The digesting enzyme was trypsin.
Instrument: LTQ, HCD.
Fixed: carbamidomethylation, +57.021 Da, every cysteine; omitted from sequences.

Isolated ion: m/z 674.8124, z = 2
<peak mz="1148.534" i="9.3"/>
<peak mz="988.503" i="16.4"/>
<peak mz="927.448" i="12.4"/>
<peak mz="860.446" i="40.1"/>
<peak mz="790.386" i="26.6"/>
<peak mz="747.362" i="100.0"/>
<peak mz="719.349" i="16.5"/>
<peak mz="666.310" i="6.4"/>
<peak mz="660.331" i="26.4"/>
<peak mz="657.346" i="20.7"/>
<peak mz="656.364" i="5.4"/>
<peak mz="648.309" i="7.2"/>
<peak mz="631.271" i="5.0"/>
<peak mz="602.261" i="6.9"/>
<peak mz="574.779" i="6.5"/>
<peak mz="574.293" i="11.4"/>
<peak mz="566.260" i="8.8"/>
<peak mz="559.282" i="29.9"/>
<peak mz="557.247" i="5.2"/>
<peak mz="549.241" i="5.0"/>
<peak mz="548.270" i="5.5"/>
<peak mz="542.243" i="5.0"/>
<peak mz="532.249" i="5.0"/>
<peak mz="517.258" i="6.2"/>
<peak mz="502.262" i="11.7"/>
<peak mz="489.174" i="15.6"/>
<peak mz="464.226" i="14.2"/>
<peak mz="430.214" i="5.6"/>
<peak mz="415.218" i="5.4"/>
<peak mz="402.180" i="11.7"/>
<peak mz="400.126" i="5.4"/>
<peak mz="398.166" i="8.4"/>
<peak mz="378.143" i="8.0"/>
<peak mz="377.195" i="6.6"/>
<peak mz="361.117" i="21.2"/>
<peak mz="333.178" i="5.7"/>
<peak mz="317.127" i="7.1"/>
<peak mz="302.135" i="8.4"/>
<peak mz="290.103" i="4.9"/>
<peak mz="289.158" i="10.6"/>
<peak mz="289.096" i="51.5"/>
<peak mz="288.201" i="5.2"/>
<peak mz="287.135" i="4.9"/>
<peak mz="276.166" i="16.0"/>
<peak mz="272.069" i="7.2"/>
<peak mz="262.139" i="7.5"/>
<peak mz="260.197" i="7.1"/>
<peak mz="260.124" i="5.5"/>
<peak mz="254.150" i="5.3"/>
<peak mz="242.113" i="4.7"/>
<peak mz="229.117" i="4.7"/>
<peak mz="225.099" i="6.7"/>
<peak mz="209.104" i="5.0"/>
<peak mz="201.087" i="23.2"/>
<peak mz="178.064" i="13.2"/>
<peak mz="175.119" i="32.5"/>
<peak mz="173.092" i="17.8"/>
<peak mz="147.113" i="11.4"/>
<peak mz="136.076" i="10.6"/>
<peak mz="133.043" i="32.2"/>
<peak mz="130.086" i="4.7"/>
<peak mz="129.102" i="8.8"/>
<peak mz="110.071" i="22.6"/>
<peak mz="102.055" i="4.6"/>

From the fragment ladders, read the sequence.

A neutral mass of 1347.610 Da follows from the precursor at m/z 674.8124 with charge 2+.

Reading the y ions from the C-terminus, with water plus a proton (19.018) as the start:
y1 175.119: +156.101 = R
y2 276.166: +101.047 = T
y4 502.262: +226.096 = maybe E + P; order not shown
y5 559.282: +57.020 = G
y6 660.331: +101.049 = T
y7 747.362: +87.031 = S
y8 860.446: +113.084 = L/I
y9 988.503: +128.057 = Q
y10 1148.534: +160.031 = C(+57.02)
The gap from the last y ion to the whole peptide (MH+) is 200.08, which corresponds to maybe A + E; order not shown

Reading the b ions from the N-terminus, with a proton (1.007) as the start:
b2 201.087: +200.080 = maybe A + E; order not shown
b3 361.117: +160.030 = C(+57.02)
b4 489.174: +128.057 = Q
b5 602.261: +113.087 = L/I

From these steps alone: (200.080 Da)CQLSTG(226.096 Da)TR. Each L may be isoleucine.

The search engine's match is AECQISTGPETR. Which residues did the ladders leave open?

200.080 Da is AE, whose residues add up to 200.080.
226.096 Da is PE, whose residues add up to 226.095.
Total: 1347.609 Da calculated, 1347.610 Da from the precursor.

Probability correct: 99%
Assignments: 175.119 -> y1+, 276.166 -> y2+, 502.262 -> y4+, 559.282 -> y5+, 660.331 -> y6+, 747.362 -> y7+, 860.446 -> y8+, 988.503 -> y9+, 1148.534 -> y10+, 201.087 -> b2+, 361.117 -> b3+, 489.174 -> b4+, 602.261 -> b5+, 566.260 -> y10-NH3++, 173.092 -> a2+, 289.096 -> internal CQ, 402.180 -> internal CQI, 102.055 -> imm E, 133.043 -> imm C(cam)